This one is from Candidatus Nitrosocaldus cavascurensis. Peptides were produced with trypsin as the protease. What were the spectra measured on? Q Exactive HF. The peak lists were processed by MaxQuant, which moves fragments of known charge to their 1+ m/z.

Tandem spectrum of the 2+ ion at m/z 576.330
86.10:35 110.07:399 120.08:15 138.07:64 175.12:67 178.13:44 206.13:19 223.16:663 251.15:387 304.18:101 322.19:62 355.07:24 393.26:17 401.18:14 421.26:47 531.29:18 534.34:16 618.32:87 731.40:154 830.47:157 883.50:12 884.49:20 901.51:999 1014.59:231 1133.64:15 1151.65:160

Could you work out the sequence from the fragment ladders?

The precursor's neutral mass is 1150.645 Da, given m/z 576.330 and charge 2+.

y series from the C-terminal end, starting value H2O + H+ (19.018):
y1 175.12: +156.10 = R
y(n) 531.29: +356.17 = residues not identified by this step
y(n) 618.32: +87.03 = S
y(n) 731.40: +113.08 = L/I
y(n) 830.47: +99.07 = V
y(n) 901.51: +71.04 = A
y(n) 1014.59: +113.08 = L/I
The last y ion falls 137.06 short of MH+, which corresponds to H

b series, N-terminal end first, starting from the mass of a proton (1.007):
b2 251.15: +250.14 = a gap that fits H + L/I (order open)
b3 322.19: +71.04 = A
b4 421.26: +99.07 = V
b5 534.34: +113.08 = L/I

The steps fix HLAVLS<356.17>R, where a mass stands for residues that they leave open. L is written for L/I.

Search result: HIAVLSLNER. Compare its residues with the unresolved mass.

- LNE: calculated 356.170, observed 356.17
The peptide's calculated mass is 1150.646 Da.

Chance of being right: 0.99
Peaks accounted for: 86.10 = imm L/I | 110.07 = imm H | 175.12 = y1 | 223.16 = a2 | 251.15 = b2 | 304.18 = b3-18 | 322.19 = b3 | 393.26 = a4 | 401.18 = y3-17 | 421.26 = b4 | 531.29 = y4 | 534.34 = b5 | 618.32 = y5 | 731.40 = y6 | 830.47 = y7 | 883.50 = y8-18 | 884.49 = y8-17 | 901.51 = y8 | 1014.59 = y9 | 1151.65 = p